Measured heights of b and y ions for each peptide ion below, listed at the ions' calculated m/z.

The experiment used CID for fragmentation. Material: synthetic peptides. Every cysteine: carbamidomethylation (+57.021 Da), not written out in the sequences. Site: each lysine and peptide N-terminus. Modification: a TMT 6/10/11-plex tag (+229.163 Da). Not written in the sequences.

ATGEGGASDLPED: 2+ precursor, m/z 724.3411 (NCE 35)
[
1088.542  62.0 [b10+]
975.458  7.0 [b9+]
860.363  5.0 [y9+]
773.399  6.0 [b7+]
746.320  1.0 [y7+]
702.362  9.0 [b6+]
675.283  6.0 [y6+]
645.341  2.0 [b5+]
588.251  5.0 [y5+]
473.224  8.0 [y4+]
459.276  2.0 [b3+]
402.255  1.0 [b2+]
360.140  100.0 [y3+]
263.087  1.0 [y2+]
]

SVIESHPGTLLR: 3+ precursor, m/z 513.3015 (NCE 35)
[
882.488  7.0 [b6+]
880.500  1.0 [y8+]
745.429  29.0 [b5+]
682.393  8.0 [b11++]
658.397  38.0 [b4+]
656.409  100.0 [y6+]
625.851  7.0 [b10++]
611.351  2.0 [y11++]
569.309  2.0 [b9++]
561.817  2.0 [y10++]
559.356  11.0 [y5+]
529.355  4.0 [b3+]
505.275  6.0 [y9++]
502.335  11.0 [y4+]
490.274  2.0 [b7++]
441.748  32.0 [b6++]
440.754  28.0 [y8++]
416.271  3.0 [b2+]
401.287  2.0 [y3+]
397.238  4.0 [y7++]
328.708  16.0 [y6++]
288.203  2.0 [y2+]
175.119  4.0 [y1+]
]

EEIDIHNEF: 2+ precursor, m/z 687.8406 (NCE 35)
[
966.509  18.0 [b6+]
829.450  39.0 [b5+]
774.342  1.0 [y6+]
716.366  87.0 [b4+]
659.315  32.0 [y5+]
605.301  100.0 [b8++]
601.339  3.0 [b3+]
546.231  10.0 [y4+]
540.780  52.0 [b7++]
488.255  4.0 [b2+]
483.758  29.0 [b6++]
409.172  5.0 [y3+]
359.213  1.0 [b1+]
]

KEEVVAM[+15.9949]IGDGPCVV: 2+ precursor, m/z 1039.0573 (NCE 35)
[
1603.877  10.0 [b11+]
1546.855  40.0 [b10+]
1431.828  11.0 [b9+]
1374.807  33.0 [b8+]
1261.723  24.0 [b7+]
1133.533  2.0 [y11+]
1114.687  32.0 [b6+]
1043.650  22.0 [b5+]
980.518  47.0 [b14++]
963.427  6.0 [y9+]
944.582  34.0 [b4+]
930.984  50.0 [b13++]
850.968  9.0 [b12++]
845.513  18.0 [b3+]
816.392  10.0 [y8+]
802.442  13.0 [b11++]
773.931  100.0 [b10++]
716.471  18.0 [b2+]
703.308  13.0 [y7+]
687.907  14.0 [b8++]
646.286  2.0 [y6+]
631.365  23.0 [b7++]
587.428  10.0 [b1+]
531.260  12.0 [y5+]
474.238  6.0 [y4+]
]

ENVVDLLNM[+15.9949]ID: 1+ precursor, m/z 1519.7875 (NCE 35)
[
1386.750  51.0 [b10+]
1273.666  31.0 [b9+]
1126.631  45.0 [b8+]
1012.588  56.0 [b7+]
899.504  41.0 [b6+]
786.419  100.0 [b5+]
671.393  18.0 [b4+]
572.324  9.0 [b3+]
473.256  4.0 [b2+]
]

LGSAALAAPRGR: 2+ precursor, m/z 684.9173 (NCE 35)
[
1194.716  50.7 [b11+]
1137.694  21.3 [b10+]
1026.580  42.7 [y11+]
981.593  1.3 [b9+]
969.559  9.3 [y10+]
884.540  78.7 [b8+]
882.527  24.0 [y9+]
813.503  69.3 [b7+]
811.490  26.7 [y8+]
742.466  46.7 [b6+]
740.453  22.7 [y7+]
629.382  74.7 [b5+]
627.369  65.3 [y6+]
597.861  100.0 [b11++]
569.351  41.3 [b10++]
558.345  37.3 [b4+]
556.331  44.0 [y5+]
513.794  20.0 [y11++]
487.308  22.7 [b3+]
485.294  38.7 [y4+]
441.767  5.3 [y9++]
406.248  1.3 [y8++]
400.276  34.7 [b2+]
388.242  5.3 [y3+]
370.730  1.3 [y7++]
343.254  36.0 [b1+]
314.188  1.3 [y6++]
232.140  9.3 [y2+]
]

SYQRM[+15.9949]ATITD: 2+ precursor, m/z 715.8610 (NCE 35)
[
1196.630  7.0 [b8+]
1114.520  4.0 [y9+]
1083.545  4.0 [b7+]
982.498  2.0 [b6+]
951.456  4.0 [y8+]
911.461  2.0 [b5+]
823.398  3.0 [y7+]
764.425  9.0 [b4+]
667.297  5.0 [y6+]
649.342  100.0 [b9++]
608.324  18.0 [b3+]
598.818  65.0 [b8++]
557.763  3.0 [y9++]
542.276  27.0 [b7++]
520.261  5.0 [y5+]
491.753  10.0 [b6++]
480.266  7.0 [b2+]
476.232  5.0 [y8++]
456.234  8.0 [b5++]
449.224  2.0 [y4+]
412.203  3.0 [y7++]
317.202  6.0 [b1+]
235.092  5.0 [y2+]
]

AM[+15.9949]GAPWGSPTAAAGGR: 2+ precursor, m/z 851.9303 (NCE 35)
[
1528.742  3.0 [b15+]
1414.699  3.0 [b13+]
1402.653  7.0 [y15+]
1343.661  4.0 [b12+]
1272.624  4.0 [b11+]
1255.618  15.0 [y14+]
1201.587  2.0 [b10+]
1198.596  6.0 [y13+]
1127.559  100.0 [y12+]
1030.506  4.0 [y11+]
1003.487  11.0 [b8+]
916.455  3.0 [b7+]
859.433  3.0 [b6+]
844.427  12.0 [y10+]
787.406  9.0 [y9+]
701.830  6.0 [y15++]
700.374  20.0 [y8+]
673.354  3.0 [b5+]
628.313  3.0 [y14++]
603.321  1.0 [y7+]
576.301  40.0 [b4+]
564.283  4.0 [y12++]
505.264  8.0 [b3+]
502.273  4.0 [y6+]
448.243  5.0 [b2+]
431.236  3.0 [y5+]
360.199  2.0 [y4+]
301.207  9.0 [b1+]
289.162  2.0 [y3+]
]